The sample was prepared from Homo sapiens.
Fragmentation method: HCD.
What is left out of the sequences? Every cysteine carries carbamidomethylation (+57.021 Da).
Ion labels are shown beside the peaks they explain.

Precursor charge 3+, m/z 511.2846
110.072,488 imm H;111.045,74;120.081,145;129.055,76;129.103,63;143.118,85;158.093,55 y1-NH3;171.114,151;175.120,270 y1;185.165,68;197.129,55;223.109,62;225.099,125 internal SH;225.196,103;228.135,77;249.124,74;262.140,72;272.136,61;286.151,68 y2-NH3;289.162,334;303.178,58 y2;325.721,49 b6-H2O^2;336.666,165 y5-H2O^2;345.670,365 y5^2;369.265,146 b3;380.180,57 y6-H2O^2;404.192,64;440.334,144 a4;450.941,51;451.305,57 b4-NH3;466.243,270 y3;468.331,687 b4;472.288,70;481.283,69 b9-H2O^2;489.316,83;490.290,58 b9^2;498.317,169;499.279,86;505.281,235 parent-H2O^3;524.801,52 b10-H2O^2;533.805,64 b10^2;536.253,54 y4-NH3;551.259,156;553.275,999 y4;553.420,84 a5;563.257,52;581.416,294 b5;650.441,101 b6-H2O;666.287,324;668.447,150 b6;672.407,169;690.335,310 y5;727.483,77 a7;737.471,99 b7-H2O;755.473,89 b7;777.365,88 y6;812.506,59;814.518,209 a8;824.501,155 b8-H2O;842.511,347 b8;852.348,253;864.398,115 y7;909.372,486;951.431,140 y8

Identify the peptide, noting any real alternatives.
RVIVLSSSHSYQR [99%]

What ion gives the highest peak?
At m/z 553.275: y4, corresponding to the last 4 residues (SYQR), charge 1+.